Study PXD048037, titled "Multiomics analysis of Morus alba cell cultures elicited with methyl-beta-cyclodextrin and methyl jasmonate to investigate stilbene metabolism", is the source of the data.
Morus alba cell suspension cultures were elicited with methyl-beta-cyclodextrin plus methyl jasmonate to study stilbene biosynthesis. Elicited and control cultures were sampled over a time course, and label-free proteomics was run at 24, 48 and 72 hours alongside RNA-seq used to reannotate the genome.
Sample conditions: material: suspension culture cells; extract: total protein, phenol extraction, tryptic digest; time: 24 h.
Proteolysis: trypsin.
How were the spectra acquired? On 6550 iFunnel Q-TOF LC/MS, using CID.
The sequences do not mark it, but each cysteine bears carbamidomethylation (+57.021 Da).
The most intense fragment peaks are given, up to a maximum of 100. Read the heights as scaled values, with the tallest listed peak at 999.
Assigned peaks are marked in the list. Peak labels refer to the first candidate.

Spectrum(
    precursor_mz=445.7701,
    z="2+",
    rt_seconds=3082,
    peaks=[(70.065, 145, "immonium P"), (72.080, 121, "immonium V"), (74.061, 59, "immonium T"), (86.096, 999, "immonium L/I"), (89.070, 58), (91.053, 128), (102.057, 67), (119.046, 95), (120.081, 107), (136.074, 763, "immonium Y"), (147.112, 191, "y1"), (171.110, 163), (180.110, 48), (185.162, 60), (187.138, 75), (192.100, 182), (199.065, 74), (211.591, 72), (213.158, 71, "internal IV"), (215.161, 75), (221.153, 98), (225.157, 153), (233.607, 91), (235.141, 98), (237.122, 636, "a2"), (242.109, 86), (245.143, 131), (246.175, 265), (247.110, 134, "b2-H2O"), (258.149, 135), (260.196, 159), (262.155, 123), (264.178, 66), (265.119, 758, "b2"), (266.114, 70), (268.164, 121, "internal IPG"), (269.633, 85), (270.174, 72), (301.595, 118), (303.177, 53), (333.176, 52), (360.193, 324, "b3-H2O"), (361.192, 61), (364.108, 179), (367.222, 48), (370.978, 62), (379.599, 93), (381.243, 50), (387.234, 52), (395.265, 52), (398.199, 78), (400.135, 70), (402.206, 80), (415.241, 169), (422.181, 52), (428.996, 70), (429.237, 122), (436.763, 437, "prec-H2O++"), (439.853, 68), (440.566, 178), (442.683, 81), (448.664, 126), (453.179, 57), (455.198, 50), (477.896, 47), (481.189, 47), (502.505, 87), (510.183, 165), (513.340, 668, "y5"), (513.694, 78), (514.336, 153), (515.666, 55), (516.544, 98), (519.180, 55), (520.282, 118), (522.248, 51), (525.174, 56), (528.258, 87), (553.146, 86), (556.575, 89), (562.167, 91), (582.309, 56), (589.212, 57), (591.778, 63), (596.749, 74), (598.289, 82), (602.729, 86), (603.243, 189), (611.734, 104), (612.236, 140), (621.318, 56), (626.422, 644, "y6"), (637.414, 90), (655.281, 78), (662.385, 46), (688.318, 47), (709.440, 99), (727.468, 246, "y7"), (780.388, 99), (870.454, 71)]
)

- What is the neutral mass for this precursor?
  889.526 Da, found by subtracting 1.00728 from the m/z and multiplying the difference by 2.

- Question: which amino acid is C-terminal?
  Residue: lysine (K).

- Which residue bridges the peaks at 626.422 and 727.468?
  The residue mass of threonine (T) is 101.048, which matches the gap of 101.046.

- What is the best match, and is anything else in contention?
  YTIPGIVK
Posterior probability: 90%

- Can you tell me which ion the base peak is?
  At m/z 86.096 the ion is immonium L/I, which denotes the immonium ion of leucine or isoleucine.

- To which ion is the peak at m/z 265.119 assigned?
  That's b2 at m/z 265.119, in other words the first 2 residues (YT), charge 1+.

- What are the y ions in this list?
  y1, y5, y6 and y7.

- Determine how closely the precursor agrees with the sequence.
  -1.9 ppm, based on a calculated m/z of 445.7709.